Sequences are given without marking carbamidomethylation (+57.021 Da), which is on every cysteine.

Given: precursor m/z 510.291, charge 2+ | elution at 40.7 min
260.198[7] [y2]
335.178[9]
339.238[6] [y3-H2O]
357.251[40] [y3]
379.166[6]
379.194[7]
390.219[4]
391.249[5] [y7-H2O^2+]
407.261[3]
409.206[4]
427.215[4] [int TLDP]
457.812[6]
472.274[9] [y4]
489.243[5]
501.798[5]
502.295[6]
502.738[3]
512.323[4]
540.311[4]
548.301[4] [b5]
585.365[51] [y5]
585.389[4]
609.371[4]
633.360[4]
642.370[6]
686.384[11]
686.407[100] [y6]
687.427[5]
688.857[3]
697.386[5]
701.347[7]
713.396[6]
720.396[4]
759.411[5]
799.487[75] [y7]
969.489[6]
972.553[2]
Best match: GYLTLDPLK
Confidence: confident
PTMs: none | Matched intensity: 69% | Bonds covered: 6 of 8 | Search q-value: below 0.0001 | Protein match: M50-like Site-2 protease (CCNA_03492, A0A0H3CBQ8) | Position in protein: 78-86 | Measured neutral mass: 1018.567 Da | Residues whose order the peaks leave open: G1-Y2, L8-K9

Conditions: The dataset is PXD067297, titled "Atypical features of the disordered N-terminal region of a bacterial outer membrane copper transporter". Derived from Caulobacter vibrioides NA1000. Sample conditions: strain: NA1000; medium: PYE. The protease here was trypsin. Mass spectrometer: timsTOF Pro.